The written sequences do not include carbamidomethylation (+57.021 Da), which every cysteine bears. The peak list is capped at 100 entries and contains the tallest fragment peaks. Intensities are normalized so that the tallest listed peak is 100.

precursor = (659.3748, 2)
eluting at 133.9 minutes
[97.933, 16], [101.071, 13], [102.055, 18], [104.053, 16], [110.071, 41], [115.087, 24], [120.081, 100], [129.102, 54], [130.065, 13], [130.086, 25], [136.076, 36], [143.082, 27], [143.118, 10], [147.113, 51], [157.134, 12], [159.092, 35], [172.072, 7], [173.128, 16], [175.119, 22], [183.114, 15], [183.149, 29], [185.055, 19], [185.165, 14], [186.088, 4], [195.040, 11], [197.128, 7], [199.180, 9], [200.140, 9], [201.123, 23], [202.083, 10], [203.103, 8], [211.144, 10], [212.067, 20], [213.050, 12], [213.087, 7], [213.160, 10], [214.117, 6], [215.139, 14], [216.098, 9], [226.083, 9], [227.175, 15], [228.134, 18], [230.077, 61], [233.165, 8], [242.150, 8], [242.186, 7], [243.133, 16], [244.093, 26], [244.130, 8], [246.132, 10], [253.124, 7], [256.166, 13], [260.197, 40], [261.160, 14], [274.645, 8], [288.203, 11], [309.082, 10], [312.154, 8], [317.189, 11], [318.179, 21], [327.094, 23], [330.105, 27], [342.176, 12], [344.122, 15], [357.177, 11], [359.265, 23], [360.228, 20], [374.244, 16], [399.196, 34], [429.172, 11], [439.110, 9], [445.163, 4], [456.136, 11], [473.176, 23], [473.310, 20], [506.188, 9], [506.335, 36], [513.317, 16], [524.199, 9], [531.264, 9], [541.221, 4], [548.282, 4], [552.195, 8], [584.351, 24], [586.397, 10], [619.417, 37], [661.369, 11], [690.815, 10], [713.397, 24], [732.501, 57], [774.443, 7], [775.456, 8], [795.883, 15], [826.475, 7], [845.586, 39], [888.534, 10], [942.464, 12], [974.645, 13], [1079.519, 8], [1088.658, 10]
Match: DNNELLLFVLK (high)
Mods: none
Elemental formula: C61H100N14O18
Calculated mass: 1316.7340 Da
Mass error: +0.8 ppm
Backbone bonds with an ion: 9 of 10
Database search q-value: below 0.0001
Source protein: DNA replication licensing factor MCM2 (NEMVEDRAFT_v1g191344, A7SMI2)
Residues: 746-756
Measured neutral mass: 1316.735 Da
Order not shown by the fragments: D1-N2
Annotated peaks: 120.081: immonium F, 230.077: b2, 732.501: y6, 129.102: y1-H2O, 147.113: y1, 260.197: y2, 845.586: y7, 619.417: y5, 506.335: y4, 130.086: y1-NH3, 327.094: b3-NH3, 359.265: y3, 212.067: b2-H2O, 473.310: LLFV internal, 360.228: LFV internal, 102.055: immonium E, 374.244: LLF internal, 344.122: b3, 213.050: b2-NH3, 942.464: b8-NH3, 456.136: b4-NH3, 357.177: NEL internal, 202.083: a2, 242.186: y2-H2O

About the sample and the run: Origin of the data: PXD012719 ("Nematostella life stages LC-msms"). The sample derives from Nematostella vectensis. Protease used: trypsin. Run on Q Exactive, fragmented with HCD.